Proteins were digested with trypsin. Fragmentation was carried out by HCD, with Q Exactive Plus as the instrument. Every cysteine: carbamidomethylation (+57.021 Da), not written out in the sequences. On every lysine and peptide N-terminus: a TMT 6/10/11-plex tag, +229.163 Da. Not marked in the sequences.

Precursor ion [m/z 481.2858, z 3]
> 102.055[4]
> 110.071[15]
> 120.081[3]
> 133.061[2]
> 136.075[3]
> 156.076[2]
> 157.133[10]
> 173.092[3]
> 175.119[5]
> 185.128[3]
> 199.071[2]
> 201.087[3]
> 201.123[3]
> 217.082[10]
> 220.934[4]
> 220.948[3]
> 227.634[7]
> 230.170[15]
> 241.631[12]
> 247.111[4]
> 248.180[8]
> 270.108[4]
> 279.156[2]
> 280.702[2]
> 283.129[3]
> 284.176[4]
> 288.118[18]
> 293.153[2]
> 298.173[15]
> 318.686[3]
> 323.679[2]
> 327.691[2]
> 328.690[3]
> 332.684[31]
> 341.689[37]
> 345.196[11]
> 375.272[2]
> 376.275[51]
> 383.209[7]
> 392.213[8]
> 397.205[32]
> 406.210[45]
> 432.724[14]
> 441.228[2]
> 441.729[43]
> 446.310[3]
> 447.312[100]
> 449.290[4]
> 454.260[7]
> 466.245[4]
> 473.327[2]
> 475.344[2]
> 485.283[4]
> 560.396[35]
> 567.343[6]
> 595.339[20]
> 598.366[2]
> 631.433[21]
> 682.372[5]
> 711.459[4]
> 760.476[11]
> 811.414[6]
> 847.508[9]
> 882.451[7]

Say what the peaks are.
376.275	y_1+ +K
447.312	y_2+ +A
560.396	y_3+ +L
280.702	y_3++
631.433	y_4+ +A
760.476	y_5+ +E
847.508	y_6+ +S
345.196	b_1+ +D
241.631	b_2++ +H
595.339	b_3+ +L
298.173	b_3++
682.372	b_4+ +S
341.689	b_4++
811.414	b_5+ +E
406.210	b_5++
882.451	b_6+ +A
441.729	b_6++
332.684	b_4-H2O++
397.205	b_5-H2O++
432.724	b_6-H2O++
454.260	a_2+
567.343	a_3+
157.133	internal-AL-CO
173.092	internal-EA-CO
185.128	internal-AL
199.071	internal-SE-H2O
201.087	internal-EA
201.123	internal-LS
217.082	internal-SE
270.108	internal-SEA-H2O
288.118	internal-SEA
102.055	immonium E
110.071	immonium H
230.170	tag ion

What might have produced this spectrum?
DHLSEALAK, very high, 99%

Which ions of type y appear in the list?
y1, y2, y3, y4, y5 and y6.